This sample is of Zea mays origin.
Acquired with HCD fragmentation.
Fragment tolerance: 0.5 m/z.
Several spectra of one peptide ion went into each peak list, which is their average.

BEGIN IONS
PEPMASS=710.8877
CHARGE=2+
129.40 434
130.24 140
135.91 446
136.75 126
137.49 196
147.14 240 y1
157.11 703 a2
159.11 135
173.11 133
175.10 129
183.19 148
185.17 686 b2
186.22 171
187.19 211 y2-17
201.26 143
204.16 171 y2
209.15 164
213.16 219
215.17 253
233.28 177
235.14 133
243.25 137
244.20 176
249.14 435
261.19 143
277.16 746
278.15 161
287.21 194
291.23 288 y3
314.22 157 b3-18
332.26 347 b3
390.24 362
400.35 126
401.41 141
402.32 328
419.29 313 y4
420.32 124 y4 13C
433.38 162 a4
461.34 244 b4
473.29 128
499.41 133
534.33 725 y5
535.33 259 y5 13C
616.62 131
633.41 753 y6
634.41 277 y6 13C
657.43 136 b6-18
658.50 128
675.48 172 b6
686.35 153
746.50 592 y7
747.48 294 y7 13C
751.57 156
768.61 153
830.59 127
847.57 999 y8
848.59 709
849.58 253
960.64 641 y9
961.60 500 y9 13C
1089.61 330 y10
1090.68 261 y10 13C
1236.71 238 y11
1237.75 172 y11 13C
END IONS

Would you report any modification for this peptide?
Modifications to report: none.

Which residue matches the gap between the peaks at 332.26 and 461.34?
The gap equals 129.08 and corresponds to glutamate (E), which has a residue mass of 129.04.

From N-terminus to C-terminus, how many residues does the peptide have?
Residues: 13.

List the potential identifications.
ALFELTLVDQSGK
Match probability: 0.99
Competing matches: none close

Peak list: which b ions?
b2, b3, b4 and b6.

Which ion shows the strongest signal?
It is y8 at m/z 847.57: the last 8 residues (TLVDQSGK), charge 1+.

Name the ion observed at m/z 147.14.
m/z 147.14 is due to y1, that is, the last residue (K), charge 1+.